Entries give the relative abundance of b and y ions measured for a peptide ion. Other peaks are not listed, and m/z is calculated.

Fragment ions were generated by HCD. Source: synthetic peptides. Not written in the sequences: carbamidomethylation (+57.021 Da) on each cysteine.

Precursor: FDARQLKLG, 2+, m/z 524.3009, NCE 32
189.1234 11 y2
309.6534 4 b5++
317.2183 12 y3
430.2429 2 b7++
430.3024 2 y4
486.7849 60 b8++
490.2408 11 b4
618.2994 67 b5
731.3835 100 b6
859.4785 32 b7

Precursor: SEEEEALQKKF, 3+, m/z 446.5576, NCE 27
166.0863 8 y1
217.0819 41 b2
294.1812 11 y2
332.2130 3 y5++
346.1245 3 b3
367.7316 9 y6++
422.2762 10 y3
432.2529 10 y7++
475.1671 1 b4
496.7742 21 y8++
550.3348 11 y4
561.2955 100 y9++
604.2097 2 b5
625.8168 19 y10++
663.4188 10 y5
675.2468 2 b6
734.4559 10 y6
863.4985 9 y7
992.5411 1 y8

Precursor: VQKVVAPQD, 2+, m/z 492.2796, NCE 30
134.0448 7 y1
228.1343 36 b2
262.1034 18 y2
313.2052 2 b6++
356.2292 10 b3
359.1561 100 y3
361.7316 13 b7++
425.7609 4 b8++
430.1932 36 y4
442.7455 1 y8++
455.2976 20 b4
529.2617 2 y5
554.3661 21 b5
625.4032 48 b6
628.3301 1 y6
722.4559 6 b7
756.4250 33 y7
884.4836 6 y8

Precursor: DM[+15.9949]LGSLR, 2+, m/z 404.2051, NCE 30
175.1190 16 y1
263.0696 44 b2
288.2030 4 y2
346.6916 2 y6++
375.2350 8 y3
432.2565 94 y4
545.3406 100 y5

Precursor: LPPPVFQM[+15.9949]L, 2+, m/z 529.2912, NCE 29
132.1019 100 y1
211.1441 59 b2
279.1373 45 y2
308.1969 7 b3
407.1959 45 y3
504.3181 36 b5
651.3865 27 b6
750.3855 6 y6
779.4450 62 b7
847.4382 40 y7
926.4804 17 b8
944.4910 9 y8

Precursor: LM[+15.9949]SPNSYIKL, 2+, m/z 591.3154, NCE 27
132.1019 3 y1
260.1969 30 y2
261.1267 43 b2
348.1588 18 b3
373.2809 4 y3
417.7396 2 y7++
461.2556 3 y8++
525.7681 7 b9++
534.7733 10 y9++
536.3442 3 y4
623.3763 4 y5
646.2865 2 b6
809.3498 6 b7
834.4720 38 y7
921.5040 100 y8
1050.5288 2 b9
1068.5394 11 y9

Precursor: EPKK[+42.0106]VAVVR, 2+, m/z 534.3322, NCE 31
175.1190 28 y1
227.1026 1 b2
274.1874 16 y2
357.2371 2 y6++
373.2558 19 y3
421.2845 68 y7++
444.2929 70 y4
469.8109 61 y8++
543.3613 100 y5
713.4669 69 y6
841.5618 22 y7

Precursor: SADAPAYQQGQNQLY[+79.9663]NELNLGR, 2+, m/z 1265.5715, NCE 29
175.1190 22 y1
232.1404 83 y2
274.1034 49 b3
345.1405 42 b4
345.2245 44 y3
459.2674 86 y4
513.2303 29 b6
572.3515 40 y5
676.2937 34 b7
701.3940 32 y6
815.4370 75 y7
932.4108 23 b9
1058.4667 84 y8
1093.5050 100 y18++
1129.0236 21 y19++
1171.5507 60 y9
1413.6522 50 y11
1598.7323 39 y13

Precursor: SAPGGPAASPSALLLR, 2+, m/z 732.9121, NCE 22
370.1721 3 b5
538.2620 1 b7
548.3297 3 y11++
576.8404 1 y12++
609.2991 2 b8
653.8775 100 y14++
696.3311 1 b9
769.4930 3 y7
856.5251 3 y8
1095.6521 2 y11

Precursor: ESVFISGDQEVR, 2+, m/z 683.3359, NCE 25
175.1190 5 y1
217.0819 8 b2
274.1874 2 y2
316.1503 14 b3
452.2302 3 y8++
463.2187 16 b4
525.7643 2 y9++
531.2885 5 y4
575.2986 7 y10++
576.3028 6 b5
646.3155 3 y5
703.3369 25 y6
790.3690 100 y7
903.4531 43 y8
1050.5215 35 y9

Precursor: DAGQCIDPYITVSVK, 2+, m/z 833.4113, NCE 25
147.1128 5 y1
187.0713 20 b2
244.0928 9 b3
246.1812 3 y2
333.2133 24 y3
372.1514 27 b4
432.2816 7 y4
453.7684 2 y8++
532.1820 27 b5
533.3293 33 y5
645.2661 18 b6
646.4134 7 y6
647.8392 8 y11++
711.8685 8 y12++
740.3792 6 y13++
760.2930 14 b7
809.4767 3 y7
906.5295 78 y8
1020.4091 3 b9
1021.5565 100 y9
1133.4932 8 b10
1134.6405 49 y10
1234.5409 2 b11
1294.6711 68 y11
1333.6093 2 b12

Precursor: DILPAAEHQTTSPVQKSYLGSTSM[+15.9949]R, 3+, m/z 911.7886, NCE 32
175.1190 5 y1
229.1183 100 b2
342.2024 13 b3
409.1864 3 y3
439.2551 3 b4
510.2341 3 y4
573.2846 8 y10++
581.3293 1 b6
597.2661 5 y5
637.3139 4 y11++
654.2875 34 y6
681.3384 1 b13++
710.3719 1 b7
735.3745 14 y13++
767.3716 20 y7
778.8905 3 y14++
829.4143 3 y15++
847.4308 5 b8
879.9382 7 y16++
902.4654 4 b17++
930.4349 20 y8
943.9675 5 y17++
975.4894 7 b9
983.9971 2 b18++
1012.4969 14 y18++
1017.4670 38 y9
1040.5391 1 b19++
1076.5371 2 b10
1077.0182 5 y19++
1112.5367 7 y20++
1145.5619 13 y10
1148.0553 7 y21++
1177.5848 3 b11
1196.5817 58 y22++
1253.1238 3 y23++
1264.6168 8 b12
1273.6205 7 y11
1309.6658 1 y24++
1460.7380 6 b14
1469.7417 5 y13
1556.7737 3 y14
1588.7965 4 b15
1657.8214 2 y15
1886.9276 1 y17

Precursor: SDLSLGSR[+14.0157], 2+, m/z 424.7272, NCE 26
189.1346 4 y1
203.0663 26 b2
223.6397 1 y4++
276.1666 3 y2
316.1503 12 b3
323.6978 5 y6++
333.1881 48 y3
403.1823 7 b4
446.2722 49 y4
516.2664 3 b5
533.3042 100 y5
646.3882 37 y6
761.4152 4 y7

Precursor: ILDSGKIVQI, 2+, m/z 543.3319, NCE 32
132.1019 19 y1
227.1754 60 b2
260.1605 13 y2
342.2024 16 b3
359.2289 4 y3
429.2344 4 b4
472.3130 2 y4
477.7846 2 b9++
486.2558 6 b5
614.3508 30 b6
657.4294 12 y6
727.4349 22 b7
744.4614 29 y7
826.5033 21 b8
859.4883 100 y8
954.5618 9 b9
972.5724 29 y9